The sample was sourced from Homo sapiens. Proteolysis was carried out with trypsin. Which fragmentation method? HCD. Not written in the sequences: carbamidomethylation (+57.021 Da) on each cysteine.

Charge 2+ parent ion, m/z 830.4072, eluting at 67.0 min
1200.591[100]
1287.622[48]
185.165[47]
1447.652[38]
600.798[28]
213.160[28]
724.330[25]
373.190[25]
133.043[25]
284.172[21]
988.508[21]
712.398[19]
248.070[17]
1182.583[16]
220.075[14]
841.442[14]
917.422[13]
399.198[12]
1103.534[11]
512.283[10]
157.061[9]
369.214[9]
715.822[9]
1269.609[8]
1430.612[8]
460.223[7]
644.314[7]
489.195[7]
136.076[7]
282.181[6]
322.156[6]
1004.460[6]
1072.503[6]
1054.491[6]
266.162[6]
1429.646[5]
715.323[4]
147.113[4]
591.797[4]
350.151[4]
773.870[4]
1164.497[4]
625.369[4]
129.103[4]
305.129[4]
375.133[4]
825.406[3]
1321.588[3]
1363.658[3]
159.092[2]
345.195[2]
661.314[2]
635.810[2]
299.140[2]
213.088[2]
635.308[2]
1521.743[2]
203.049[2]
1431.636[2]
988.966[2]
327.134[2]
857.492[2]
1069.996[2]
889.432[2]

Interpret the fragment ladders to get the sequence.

The 2+ precursor at m/z 830.4072 corresponds to a neutral mass of 1658.800 Da.

y series | from C-terminus | start H2O + H+ (19.018):
y1 147.113: +128.095 = K
y2 284.172: +137.059 = H
y3 399.198: +115.026 = D
y4 512.283: +113.085 = L/I
y5 625.369: +113.086 = L/I
y6 712.398: +87.029 = S
y7 841.442: +129.044 = E
y8 988.508: +147.066 = F
y9 1103.534: +115.026 = D
y10 1200.591: +97.057 = P
y11 1287.622: +87.031 = S
y12 1447.652: +160.030 = C(+57.02)
Delta mass, final y ion to intact peptide (MH+): 212.16 = a gap, perhaps L/I + V

b series, read from the N-terminus, beginning at a proton (1.007):
b2 213.160: +212.153 = a gap, perhaps L/I + V
b3 373.190: +160.030 = C(+57.02)
b4 460.223: +87.033 = S

Sequence with mass gaps: <gap 212.153>CSPDFESLLDHK. L is written for L/I.

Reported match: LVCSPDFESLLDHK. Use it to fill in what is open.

LV accounts for the 212.153 gap (calc. 212.152).
Total: 1658.797 Da calculated, 1658.800 Da from the precursor.

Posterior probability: 99%
Fragment ions:
y1 +K: 147.113
y2 +H: 284.172
y3 +D: 399.198
y4 +L: 512.283
y5 +L: 625.369
y6 +S: 712.398
y7 +E: 841.442
y8 +F: 988.508
y9 +D: 1103.534
y10 +P: 1200.591
y10^2: 600.798
y11 +S: 1287.622
y11^2: 644.314
y12 +C: 1447.652
y12^2: 724.330
y13^2 +V: 773.870
b2 +LV: 213.160
b3 +C: 373.190
b4 +S: 460.223
y1-H2O: 129.103
y2-H2O: 266.162
y10-H2O: 1182.583
y10-H2O^2: 591.797
y11-H2O: 1269.609
y11-H2O^2: 635.308
y12-H2O: 1429.646
y12-H2O^2: 715.323
y12-NH3^2: 715.822
a2: 185.165
a3: 345.195
int(PD): 213.088
int(CS-CO): 220.075
int(CS): 248.070
int(PDFE): 489.195
immonium C(cam): 133.043
y11-H2O^2 iso1: 635.810